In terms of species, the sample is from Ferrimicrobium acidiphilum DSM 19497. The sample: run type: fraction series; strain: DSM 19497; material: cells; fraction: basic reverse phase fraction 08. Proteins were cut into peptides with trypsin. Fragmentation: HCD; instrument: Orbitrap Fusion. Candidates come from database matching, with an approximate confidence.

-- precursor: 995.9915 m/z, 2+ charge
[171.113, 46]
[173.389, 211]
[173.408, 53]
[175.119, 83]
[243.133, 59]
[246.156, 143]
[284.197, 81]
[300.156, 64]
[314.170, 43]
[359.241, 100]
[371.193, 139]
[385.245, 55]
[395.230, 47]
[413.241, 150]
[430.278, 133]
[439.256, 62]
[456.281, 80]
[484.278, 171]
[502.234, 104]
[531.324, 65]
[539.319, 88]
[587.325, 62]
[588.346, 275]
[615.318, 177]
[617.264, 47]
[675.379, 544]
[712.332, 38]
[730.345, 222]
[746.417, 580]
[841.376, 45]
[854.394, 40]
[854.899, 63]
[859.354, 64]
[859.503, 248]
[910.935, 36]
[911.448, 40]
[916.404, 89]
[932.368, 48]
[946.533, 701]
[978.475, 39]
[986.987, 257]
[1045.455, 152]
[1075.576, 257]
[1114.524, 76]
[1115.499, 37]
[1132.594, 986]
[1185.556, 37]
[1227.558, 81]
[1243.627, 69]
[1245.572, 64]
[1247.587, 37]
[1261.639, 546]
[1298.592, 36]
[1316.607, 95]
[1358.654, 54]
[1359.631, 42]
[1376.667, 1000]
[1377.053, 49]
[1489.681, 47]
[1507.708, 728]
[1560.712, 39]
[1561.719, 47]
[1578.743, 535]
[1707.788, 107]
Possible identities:
1) LGLEAMDEGESLASGTALAR (prob. 99%)
PTMs: none
Formula: C82H139N23O32S
Calculated mass: 1989.9677 Da
Mass error: +0.4 ppm
Explained intensity: 90%
Bonds covered: 18 of 19
Protein match: Glucokinase (glkA, A0A0D8FYT2)
Residues: 159-178
Organism: Ferrimicrobium acidiphilum
Measured neutral mass: 1989.968 Da
Stretches of unproven order: L1-G2
Marked peaks:
- b2, 171.113
- y1, 175.119
- internal LE, 243.133
- y2, 246.156
- b3, 284.197
- internal GLE, 300.156
- internal LEA, 314.170
- y3, 359.241
- internal GLEA, 371.193
- a4, 385.245
- b4-H2O, 395.230
- b4, 413.241
- y4, 430.278
- a5, 456.281
- b5, 484.278
- y5, 531.324
- a6, 587.325
- y6, 588.346
- b6, 615.318
- y7, 675.379
- b7-H2O, 712.332
- b7, 730.345
- y8, 746.417
- b8-H2O, 841.376
- y17(2+), 854.394
- y17(2+) 13C, 854.899
- y9, 859.503
- y18(2+), 910.935
- b9, 916.404
- y10, 946.533
- precursor-H2O(2+), 986.987
- b10, 1045.455
- y11, 1075.576
- y12, 1132.594
- b12-H2O, 1227.558
- y13-H2O, 1243.627
- b12, 1245.572
- y13, 1261.639
- b13-H2O, 1298.592
- b13, 1316.607
- y14-H2O, 1358.654
- y14-NH3, 1359.631
- y14, 1376.667
- y15, 1507.708
- b16, 1561.719
- y16, 1578.743
- y17, 1707.788